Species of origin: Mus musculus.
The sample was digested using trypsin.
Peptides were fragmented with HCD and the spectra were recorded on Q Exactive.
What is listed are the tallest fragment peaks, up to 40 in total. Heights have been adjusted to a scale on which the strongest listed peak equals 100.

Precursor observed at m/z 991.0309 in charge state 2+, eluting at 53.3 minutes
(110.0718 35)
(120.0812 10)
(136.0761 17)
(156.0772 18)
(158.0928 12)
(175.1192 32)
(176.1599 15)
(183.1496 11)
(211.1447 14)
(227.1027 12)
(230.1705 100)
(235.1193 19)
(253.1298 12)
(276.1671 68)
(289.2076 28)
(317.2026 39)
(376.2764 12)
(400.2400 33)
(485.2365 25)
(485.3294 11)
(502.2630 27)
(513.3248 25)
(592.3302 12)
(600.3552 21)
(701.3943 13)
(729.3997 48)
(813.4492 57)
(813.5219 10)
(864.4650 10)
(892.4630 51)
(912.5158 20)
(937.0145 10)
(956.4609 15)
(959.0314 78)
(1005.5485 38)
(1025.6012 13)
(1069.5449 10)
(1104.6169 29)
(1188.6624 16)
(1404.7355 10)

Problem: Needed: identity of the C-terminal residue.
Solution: Arginine (R)

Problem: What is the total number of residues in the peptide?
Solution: It contains 15 residues.

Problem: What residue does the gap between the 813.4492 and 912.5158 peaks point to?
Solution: Between the peaks lies a gap of 99.0666, matching valine (V), for which the residue mass is 99.0684.

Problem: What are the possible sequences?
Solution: (tmt)-SM(ox)LSEYIVPLTPETR (prob. 0.99)

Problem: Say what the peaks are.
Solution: 175.1192 y1; 276.1671 y2; 502.2630 y4; 813.4492 y7; 912.5158 y8; 1025.6012 y9; 1188.6624 y10; 1404.7355 y12; 317.2026 b1; 956.4609 b6; 1069.5449 b7; 158.0928 y1-17; 485.2365 y4-17; 400.2400 b2-64; 513.3248 b3-64; 600.3552 b4-64; 729.3997 b5-64; 892.4630 b6-64; 1005.5485 b7-64; 1104.6169 b8-64; 289.2076 a1; 959.0314 parent-64(2+); 136.0761 immonium Y; 230.1705 whole tag

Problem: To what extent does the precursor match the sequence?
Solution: m/z (calc) = 991.0293; error = +1.6 ppm.

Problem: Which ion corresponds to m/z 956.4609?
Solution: m/z 956.4609 is assigned as b6, that is, the first 6 residues (SMLSEY), charge 1+.